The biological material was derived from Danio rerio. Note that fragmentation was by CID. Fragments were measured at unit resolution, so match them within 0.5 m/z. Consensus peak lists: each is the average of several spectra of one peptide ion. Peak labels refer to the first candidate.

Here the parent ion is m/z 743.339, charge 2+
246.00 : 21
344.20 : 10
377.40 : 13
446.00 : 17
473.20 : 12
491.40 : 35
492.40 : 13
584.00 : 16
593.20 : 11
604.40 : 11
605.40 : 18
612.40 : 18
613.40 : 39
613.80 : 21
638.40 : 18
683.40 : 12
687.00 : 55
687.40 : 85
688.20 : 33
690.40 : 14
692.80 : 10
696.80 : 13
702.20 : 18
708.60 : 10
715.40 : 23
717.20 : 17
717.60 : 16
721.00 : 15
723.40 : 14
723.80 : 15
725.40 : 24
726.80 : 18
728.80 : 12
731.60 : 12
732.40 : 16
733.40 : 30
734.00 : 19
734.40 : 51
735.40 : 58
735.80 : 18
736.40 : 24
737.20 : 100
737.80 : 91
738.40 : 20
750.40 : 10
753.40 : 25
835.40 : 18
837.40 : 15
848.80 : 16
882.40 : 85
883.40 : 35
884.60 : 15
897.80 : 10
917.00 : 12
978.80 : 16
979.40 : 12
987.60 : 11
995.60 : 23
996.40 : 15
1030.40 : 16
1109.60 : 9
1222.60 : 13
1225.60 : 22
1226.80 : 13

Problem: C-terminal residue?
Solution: The residue is arginine (R).

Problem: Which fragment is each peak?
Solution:
ion	m/z
b3-H2O	344.20
y3 or y7^2	377.40
b4-H2O or y5-H2O	473.20
y5 or b4	491.40
b5	604.40
y11^2	613.40
y6	638.40
b6-H2O	715.40
b6	733.40
prec-H2O^2	734.40
y7	753.40
y8	882.40
y8 M+1	883.40
y9 or b8	995.60
b10	1109.60
b11-H2O	1222.60
y11	1225.60

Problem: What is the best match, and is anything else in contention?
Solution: FITEIEDM(ox)GGMAR
Reliability: probable, 95%
Competing matches: FITEIEDMGGM(ox)AR, outside chance, 5%
These differ only in where the modification sits.

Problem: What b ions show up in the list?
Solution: b5, b6 and b10.

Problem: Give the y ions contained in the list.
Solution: y6, y7, y8 and y11.